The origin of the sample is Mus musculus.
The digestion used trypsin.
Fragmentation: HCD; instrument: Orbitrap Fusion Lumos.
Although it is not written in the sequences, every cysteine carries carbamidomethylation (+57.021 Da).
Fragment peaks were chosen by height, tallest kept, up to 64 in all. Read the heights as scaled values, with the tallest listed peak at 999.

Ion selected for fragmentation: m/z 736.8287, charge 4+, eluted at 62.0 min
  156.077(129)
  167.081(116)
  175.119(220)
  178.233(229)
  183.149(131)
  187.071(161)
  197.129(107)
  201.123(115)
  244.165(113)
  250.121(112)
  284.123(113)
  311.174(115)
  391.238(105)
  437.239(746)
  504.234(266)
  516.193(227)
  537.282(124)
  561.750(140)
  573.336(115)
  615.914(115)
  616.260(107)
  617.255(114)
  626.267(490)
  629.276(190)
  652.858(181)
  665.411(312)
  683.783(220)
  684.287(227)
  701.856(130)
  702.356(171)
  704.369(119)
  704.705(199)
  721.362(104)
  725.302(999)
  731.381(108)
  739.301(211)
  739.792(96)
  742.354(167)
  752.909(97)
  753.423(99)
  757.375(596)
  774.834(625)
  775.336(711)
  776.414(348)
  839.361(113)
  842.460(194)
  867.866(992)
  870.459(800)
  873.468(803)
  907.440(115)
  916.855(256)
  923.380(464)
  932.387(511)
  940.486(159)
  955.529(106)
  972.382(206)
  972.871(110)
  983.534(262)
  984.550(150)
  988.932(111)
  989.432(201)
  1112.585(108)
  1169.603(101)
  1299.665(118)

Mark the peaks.
* 175.12 = y1+
* 504.23 = y8++
* 561.75 = y9++
* 626.27 = y10++
* 683.78 = y11++
* 916.86 = y15++
* 757.38 = b7+
* 870.46 = b8+
* 983.53 = b9+
* 1112.59 = b10+
* 1169.60 = b11+
* 617.26 = y10-H2O++
* 725.30 = y12-H3PO4++
* 774.83 = y13-H3PO4++
* 839.36 = y14-H3PO4++
* 867.87 = y15-H3PO4++
* 932.39 = y16-H3PO4++
* 972.38 = y16-H2O++
* 972.87 = y16-NH3++
* 988.93 = y17-H3PO4++
* 842.46 = a8+
* 187.07 = internal EG
* 516.19 = internal PSESD
* 629.28 = internal PSESDL
* 684.29 = y11++ M+1
* 775.34 = y13-H3PO4++ M+1
* 989.43 = y17-H3PO4++ M+1

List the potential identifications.
KLPSESDLLEGEVT[+79.9663]DEDEEAEMSRR
Chance of being right: 99%

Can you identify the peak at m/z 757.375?
The signal at m/z 757.375 is annotated b7+: the first 7 residues (KLPSESD), charge 1+.

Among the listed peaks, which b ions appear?
b7, b8, b9, b10 and b11.

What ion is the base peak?
The peak at m/z 725.302 belongs to y12-H3PO4++, i.e. the last 12 residues (TDEDEEAEMSRR), charge 2+ after loss of phosphoric acid.